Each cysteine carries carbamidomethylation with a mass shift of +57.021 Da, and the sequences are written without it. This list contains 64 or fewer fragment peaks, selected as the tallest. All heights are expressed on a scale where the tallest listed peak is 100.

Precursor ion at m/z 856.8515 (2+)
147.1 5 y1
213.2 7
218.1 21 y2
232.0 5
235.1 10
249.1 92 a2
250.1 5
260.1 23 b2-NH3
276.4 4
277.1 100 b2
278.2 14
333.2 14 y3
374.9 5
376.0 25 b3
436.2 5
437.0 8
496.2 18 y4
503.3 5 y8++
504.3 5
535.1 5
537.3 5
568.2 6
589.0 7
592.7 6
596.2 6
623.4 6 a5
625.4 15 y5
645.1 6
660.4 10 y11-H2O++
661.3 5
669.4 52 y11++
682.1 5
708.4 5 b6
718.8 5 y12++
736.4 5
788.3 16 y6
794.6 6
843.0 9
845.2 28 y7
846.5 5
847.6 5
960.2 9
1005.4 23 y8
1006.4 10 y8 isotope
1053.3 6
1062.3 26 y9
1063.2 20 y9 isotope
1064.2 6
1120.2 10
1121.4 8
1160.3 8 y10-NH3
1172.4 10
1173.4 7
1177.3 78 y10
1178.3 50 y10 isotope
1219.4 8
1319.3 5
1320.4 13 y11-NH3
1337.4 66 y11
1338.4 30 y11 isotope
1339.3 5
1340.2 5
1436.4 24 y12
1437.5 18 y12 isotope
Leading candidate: LYVCN[+0.9840]GCGYEYDAK, 0.95
Modifications: deamidation on N5
Cleavages seen: 12 of 13
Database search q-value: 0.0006
From protein: Rubredoxin (HMPREF0389_01462, D6GTM4)
Residues: 587-600
Taxon: Filifactor alocis
Stretches of unproven order: L1-Y2

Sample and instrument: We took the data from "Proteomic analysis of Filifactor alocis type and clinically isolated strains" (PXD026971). The biological source of the sample is Filifactor alocis. The sample: material: cells; medium: fastidious anaerobe agar; time: 3 days; extract: tryptic digest (PreOmics iST). Peptides were generated by digestion with trypsin. Mass spectrometer: Orbitrap Fusion. Fragmentation method: HCD. MS2 resolution: low (0.5 m/z tolerance).